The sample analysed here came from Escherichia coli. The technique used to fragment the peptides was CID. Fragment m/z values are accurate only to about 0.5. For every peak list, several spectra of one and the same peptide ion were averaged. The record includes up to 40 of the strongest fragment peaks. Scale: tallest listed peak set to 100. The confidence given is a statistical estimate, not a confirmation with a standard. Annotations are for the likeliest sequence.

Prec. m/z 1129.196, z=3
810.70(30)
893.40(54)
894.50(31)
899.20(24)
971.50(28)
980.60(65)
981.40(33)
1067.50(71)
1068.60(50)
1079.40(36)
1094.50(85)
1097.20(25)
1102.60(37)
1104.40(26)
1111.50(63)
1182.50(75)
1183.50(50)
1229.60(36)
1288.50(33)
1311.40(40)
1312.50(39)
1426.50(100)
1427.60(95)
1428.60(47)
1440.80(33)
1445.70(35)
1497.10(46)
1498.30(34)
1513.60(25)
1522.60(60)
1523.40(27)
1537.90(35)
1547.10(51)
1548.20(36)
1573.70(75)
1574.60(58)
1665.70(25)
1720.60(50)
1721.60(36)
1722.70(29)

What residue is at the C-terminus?
K, that is, lysine.

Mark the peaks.
893.40 = y8, 894.50 = y8 13C, 980.60 = b17(2+) or y9, 1067.50 = y10, 1068.60 = y10 13C, 1079.40 = y19(2+), 1102.60 = b19(2+), 1182.50 = y11, 1183.50 = y11 13C, 1229.60 = b11, 1288.50 = y23(2+), 1311.40 = y12, 1312.50 = y12 13C, 1426.50 = y13, 1427.60 = y13 13C, 1440.80 = b26(2+), 1445.70 = b13, 1497.10 = b27(2+), 1513.60 = y27-NH3(2+) or y27-H2O(2+), 1522.60 = y27(2+), 1547.10 = b28(2+), 1573.70 = y14, 1574.60 = y14 13C, 1665.70 = b15, 1720.60 = y15, 1721.60 = y15 13C

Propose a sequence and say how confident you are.
LTKPEQLTGFNSEGYFFDEDSSSNGELVFK (high)

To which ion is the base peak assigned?
The signal at m/z 1426.50 corresponds to y13, namely the last 13 residues (DEDSSSNGELVFK), charge 1+.